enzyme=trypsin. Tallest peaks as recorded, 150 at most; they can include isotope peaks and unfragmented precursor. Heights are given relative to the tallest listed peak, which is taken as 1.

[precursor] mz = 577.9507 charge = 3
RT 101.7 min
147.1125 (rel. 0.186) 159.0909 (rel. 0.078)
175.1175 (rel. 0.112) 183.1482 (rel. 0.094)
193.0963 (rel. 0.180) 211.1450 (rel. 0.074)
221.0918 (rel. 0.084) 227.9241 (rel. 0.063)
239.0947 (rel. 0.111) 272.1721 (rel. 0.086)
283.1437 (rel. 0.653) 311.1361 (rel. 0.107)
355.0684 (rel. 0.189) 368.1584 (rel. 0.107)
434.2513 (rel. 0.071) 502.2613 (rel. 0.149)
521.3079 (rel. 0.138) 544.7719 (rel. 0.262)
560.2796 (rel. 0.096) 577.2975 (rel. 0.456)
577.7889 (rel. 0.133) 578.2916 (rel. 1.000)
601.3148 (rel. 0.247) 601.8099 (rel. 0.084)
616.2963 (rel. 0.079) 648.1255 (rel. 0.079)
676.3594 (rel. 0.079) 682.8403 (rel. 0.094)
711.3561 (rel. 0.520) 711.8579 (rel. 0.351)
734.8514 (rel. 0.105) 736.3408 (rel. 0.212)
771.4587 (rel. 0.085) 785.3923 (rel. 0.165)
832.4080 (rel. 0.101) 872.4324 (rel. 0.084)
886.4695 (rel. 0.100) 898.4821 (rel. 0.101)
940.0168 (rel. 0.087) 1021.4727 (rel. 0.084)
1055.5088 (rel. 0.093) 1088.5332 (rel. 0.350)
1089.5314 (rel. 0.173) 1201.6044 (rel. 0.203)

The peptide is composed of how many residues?
14 residues.

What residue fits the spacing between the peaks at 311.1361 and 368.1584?
Delta = 57.0223; match: glycine (G) (residue mass 57.0215).

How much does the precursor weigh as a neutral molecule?
1730.830 Da, where the mass equals 3 times (m/z − 1.00728).

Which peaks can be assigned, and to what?
y1 +K at 147.11, y4 +NFL at 521.31, y6 +HI at 771.46, y7 +D at 886.47, y9 +SD at 1088.53, y9++ at 544.77, y10 +I at 1201.60, y10++ at 601.31, y11++ +Y at 682.84, y12++ +G at 711.36, b2 +YF at 311.14, b3 +G at 368.16, a2 at 283.14, int GY-CO at 193.10, int GY at 221.09, y12++ M+1 at 711.86, y9 M+1 at 1089.53

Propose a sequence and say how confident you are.
YFGYISDDHINFLK (almost certain, 99%)

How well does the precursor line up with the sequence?
By calculation the m/z is 577.9508, which means an error of -0.1 ppm.

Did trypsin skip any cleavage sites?
No missed sites.

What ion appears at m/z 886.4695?
The signal at m/z 886.4695 corresponds to y7, namely the last 7 residues (DHINFLK), charge 1+.

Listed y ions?
y1, y4, y6, y7, y9, y10, y11 and y12.